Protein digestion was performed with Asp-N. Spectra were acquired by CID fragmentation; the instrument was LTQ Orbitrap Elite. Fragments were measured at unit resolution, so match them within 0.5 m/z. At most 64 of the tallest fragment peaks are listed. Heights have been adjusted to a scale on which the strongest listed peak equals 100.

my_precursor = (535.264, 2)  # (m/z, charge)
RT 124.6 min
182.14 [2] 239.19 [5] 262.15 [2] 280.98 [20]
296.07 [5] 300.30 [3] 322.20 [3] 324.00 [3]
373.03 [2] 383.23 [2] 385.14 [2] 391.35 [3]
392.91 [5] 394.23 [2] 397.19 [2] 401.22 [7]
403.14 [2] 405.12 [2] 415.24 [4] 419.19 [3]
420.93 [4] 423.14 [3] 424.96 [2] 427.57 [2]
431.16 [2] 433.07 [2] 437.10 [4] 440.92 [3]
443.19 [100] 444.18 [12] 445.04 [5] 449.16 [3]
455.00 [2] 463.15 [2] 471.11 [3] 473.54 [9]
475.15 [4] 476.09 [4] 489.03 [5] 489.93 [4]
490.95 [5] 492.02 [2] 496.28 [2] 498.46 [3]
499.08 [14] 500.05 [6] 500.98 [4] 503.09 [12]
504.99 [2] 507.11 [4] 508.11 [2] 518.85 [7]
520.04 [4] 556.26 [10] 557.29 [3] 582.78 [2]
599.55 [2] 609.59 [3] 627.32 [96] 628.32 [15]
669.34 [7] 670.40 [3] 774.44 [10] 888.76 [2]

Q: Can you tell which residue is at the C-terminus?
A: Tyrosine (Y).

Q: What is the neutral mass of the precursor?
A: 1068.513 Da, from (m/z − 1.00728) × 2.

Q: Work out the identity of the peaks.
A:
182.14,y1
239.19,y2
296.07,y3
383.23,b4-H2O
401.22,b4
443.19,y4
444.18,y4 isotope
496.28,b5-H2O
556.26,y5
557.29,y5 isotope
627.32,b6
628.32,b6 isotope
669.34,y6
670.40,y6 isotope
774.44,b7

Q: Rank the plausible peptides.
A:
#1 DVGELIFGGY, probability 99%

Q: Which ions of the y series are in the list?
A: y1, y2, y3, y4, y5 and y6.

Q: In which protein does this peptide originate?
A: Aspartic proteinase sxa1 (sxa1, P32834), residues 256 to 265.

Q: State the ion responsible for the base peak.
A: m/z 443.19 corresponds to y4, i.e. the last 4 residues (FGGY), charge 1+.